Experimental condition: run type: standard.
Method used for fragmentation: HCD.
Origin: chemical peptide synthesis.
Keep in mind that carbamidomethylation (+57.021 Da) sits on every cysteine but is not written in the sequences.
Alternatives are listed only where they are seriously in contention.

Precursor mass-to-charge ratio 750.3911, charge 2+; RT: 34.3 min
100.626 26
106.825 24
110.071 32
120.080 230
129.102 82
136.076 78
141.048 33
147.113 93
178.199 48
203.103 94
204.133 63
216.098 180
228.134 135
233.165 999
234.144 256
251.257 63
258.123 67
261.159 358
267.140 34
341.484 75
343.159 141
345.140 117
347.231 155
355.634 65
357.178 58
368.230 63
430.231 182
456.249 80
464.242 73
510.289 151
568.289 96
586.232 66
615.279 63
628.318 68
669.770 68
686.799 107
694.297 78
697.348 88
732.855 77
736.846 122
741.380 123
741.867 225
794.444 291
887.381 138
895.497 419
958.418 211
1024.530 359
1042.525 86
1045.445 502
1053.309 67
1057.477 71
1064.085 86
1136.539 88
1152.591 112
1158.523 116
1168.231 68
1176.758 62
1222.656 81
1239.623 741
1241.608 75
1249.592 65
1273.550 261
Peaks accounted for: 147.113: y1+; 234.144: y2+; 347.231: y3+; 510.289: y4+; 794.444: y7+; 895.497: y8+; 1024.530: y9+; 1152.591: y10+; 1239.623: y11+; 261.159: b2+; 129.102: y1-H2O+; 568.289: y10-NH3++; 1136.539: b10-NH3+; 1249.592: b11-NH3+; 233.165: a2+; 741.380: p-H2O++; 741.867: p-NH3++; 216.098: int(SQ); 228.134: int(NL); 345.140: int(SQE); 120.080: imm. F; 136.076: imm. Y
Assignment: FISQETGNLYISK [confident, 99%]
Modified residues: none
Elemental formula: C68H106N16O22
Precursor mass error: +0.6 ppm
Bonds covered: 9 of 12
Order taken from the database: F1-I2, G7-L9